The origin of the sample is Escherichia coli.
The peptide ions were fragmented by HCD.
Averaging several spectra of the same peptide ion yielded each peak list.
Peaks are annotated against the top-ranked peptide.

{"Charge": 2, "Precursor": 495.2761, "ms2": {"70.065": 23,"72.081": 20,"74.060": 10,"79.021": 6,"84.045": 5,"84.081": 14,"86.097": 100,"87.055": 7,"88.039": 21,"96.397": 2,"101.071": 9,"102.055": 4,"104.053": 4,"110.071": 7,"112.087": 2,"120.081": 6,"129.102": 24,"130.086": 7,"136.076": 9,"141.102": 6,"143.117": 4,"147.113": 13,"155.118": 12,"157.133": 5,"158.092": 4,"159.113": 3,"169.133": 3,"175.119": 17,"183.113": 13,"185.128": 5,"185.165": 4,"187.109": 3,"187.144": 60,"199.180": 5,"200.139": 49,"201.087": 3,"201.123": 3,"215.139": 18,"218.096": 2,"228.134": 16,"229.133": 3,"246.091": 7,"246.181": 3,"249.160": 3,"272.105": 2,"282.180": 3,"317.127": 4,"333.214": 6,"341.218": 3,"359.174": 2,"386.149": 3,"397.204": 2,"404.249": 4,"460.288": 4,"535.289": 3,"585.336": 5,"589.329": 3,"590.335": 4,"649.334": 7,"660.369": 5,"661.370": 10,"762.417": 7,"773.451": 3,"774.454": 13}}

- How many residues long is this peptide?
  9 amino acid residues.

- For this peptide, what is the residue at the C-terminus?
  K (lysine).

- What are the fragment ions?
  y(1) 147.113, y(2) 246.181, y(3) 333.214, y(4) 404.249, y(5) 535.289, y(6) 649.334, y(7) 762.417, b(2) 228.134, b(3) 341.218, y(1)-H2O 129.102, y(1)-NH3 130.086, a(1) 87.055, a(2) 200.139, internal NMA 317.127, internal LNM 359.174, immonium V 72.081, immonium K-NH3 84.081, immonium L/I 86.097, immonium M 104.053, b(2) iso1 229.133

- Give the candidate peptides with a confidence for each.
  1) NLLNMASVK - 99%

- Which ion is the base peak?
  Ion immonium L/I is the peak at m/z 86.097: the immonium ion of leucine or isoleucine.

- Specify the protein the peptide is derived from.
  Lipopolysaccharide core heptose(I) kinase WaaP (waaP, P25741), residues 244 to 252.